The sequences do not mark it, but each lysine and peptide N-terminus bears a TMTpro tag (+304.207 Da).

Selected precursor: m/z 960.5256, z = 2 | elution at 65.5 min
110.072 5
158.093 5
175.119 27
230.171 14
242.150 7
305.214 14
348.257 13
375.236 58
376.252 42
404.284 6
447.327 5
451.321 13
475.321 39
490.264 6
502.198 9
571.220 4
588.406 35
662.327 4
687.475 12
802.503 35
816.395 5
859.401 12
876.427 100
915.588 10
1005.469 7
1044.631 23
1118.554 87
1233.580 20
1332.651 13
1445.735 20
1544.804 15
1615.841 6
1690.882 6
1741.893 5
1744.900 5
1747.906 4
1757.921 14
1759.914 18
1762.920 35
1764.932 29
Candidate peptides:
1) AVLVDLEPGTMDSIR (99%)
Chemical formula: C77[13C]7H143N19[15N]2O27S
Error: +0.4 ppm
Explained intensity: 77%
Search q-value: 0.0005
Protein: Tubulin beta-1 chain (Tubb1, A2AQ07)
Protein positions: 63-77
Organism: Mus musculus
Measured neutral mass: 1919.037 Da
What each peak is: 175.12 (y1), 375.24 (y3), 490.26 (y4), 876.43 (y8), 1005.47 (y9), 1118.55 (y10), 1233.58 (y11), 1332.65 (y12), 1445.74 (y13), 1544.80 (y14), 376.25 (b1), 475.32 (b2), 588.41 (b3), 687.48 (b4), 802.50 (b5), 915.59 (b6), 1044.63 (b7), 158.09 (y1-NH3), 859.40 (y8-NH3), 348.26 (a1), 447.33 (a2), 502.20 (internal PGTMD), 305.21 (whole tag)

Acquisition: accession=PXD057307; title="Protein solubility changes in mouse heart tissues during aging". Organism: Mus musculus. Tissue fractions run on short SDS gels, in-gel trypsin digestion, 18-plex TMT labeling, pooled, basic pH reverse phase fractionation, nano C18 90 min gradient, Q Exactive HF data-dependent acquisition with HCD. Sample details: material: heart tissue; fraction: 31. Proteins were cut into peptides with trypsin. Tandem mass spectra were obtained on Q Exactive HF by means of HCD fragmentation.